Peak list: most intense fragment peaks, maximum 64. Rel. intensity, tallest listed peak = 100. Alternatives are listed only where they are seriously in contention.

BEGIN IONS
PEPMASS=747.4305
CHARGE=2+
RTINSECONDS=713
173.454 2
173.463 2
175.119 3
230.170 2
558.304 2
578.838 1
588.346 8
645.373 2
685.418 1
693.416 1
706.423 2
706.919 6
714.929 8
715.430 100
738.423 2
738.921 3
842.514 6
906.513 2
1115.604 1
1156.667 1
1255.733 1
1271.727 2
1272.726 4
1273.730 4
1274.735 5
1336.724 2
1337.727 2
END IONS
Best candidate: (+229.16)-M(+15.99)K(+229.16)GDTVNVR
Chance of being right: 0.90
Modified residues: a TMT 6/10/11-plex tag on the N-terminus, oxidation on M1 and a TMT 6/10/11-plex tag on K2; Explained intensity: 74%; Taxon: Homo sapiens
Identified fragments: 175.119 y1 +R | 588.346 y5 | 906.513 b4 | 842.514 b4-64 | 1156.667 b7-64 | 1255.733 b8-64 | 715.430 precursor-64^2 | 738.423 precursor-18^2 | 738.921 precursor-17^2 | 230.170 tag ion

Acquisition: The analysed material came from Homo sapiens. Digestion enzyme: trypsin. The instrument was Orbitrap Fusion, and the fragmentation method was HCD.